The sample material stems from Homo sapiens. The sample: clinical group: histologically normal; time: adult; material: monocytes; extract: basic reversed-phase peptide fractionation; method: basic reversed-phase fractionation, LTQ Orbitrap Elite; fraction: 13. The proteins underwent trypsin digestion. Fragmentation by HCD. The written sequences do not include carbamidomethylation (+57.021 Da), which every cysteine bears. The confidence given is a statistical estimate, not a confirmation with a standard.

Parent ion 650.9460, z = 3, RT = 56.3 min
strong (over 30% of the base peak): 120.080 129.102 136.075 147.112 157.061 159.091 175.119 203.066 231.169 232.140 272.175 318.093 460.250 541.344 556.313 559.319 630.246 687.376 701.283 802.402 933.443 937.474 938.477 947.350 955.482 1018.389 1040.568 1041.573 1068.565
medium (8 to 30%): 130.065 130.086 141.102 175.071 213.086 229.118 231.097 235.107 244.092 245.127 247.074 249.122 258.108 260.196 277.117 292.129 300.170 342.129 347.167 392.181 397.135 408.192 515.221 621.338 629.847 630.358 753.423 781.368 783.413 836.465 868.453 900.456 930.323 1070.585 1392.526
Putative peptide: (+43.01)-RDAEDAMDAMDGAVLDGR [99%]
Modifications: carbamylation on the N-terminus
Elemental formula: C75H123N25O32S2
Calculated mass: 1949.8207 Da
Intensity explained: 35%
Source protein: Serine/arginine-rich splicing factor 2 (SRSF2, Q01130)
Location: 66-83
Order not fixed by the main ion series: R1-E4, M7-D8
Assigned peaks: y8 at 802.402, b6 at 701.283, b8 at 947.350, y7 at 687.376, y2 at 232.140, b5 at 630.246, b9 at 1018.389, y5 at 559.319, y4 at 460.250, y1 at 175.119, y9 at 933.443, b8-NH3 at 930.323, y3 at 347.167, y6 at 630.358, b4 at 515.221, int. DGA at 244.092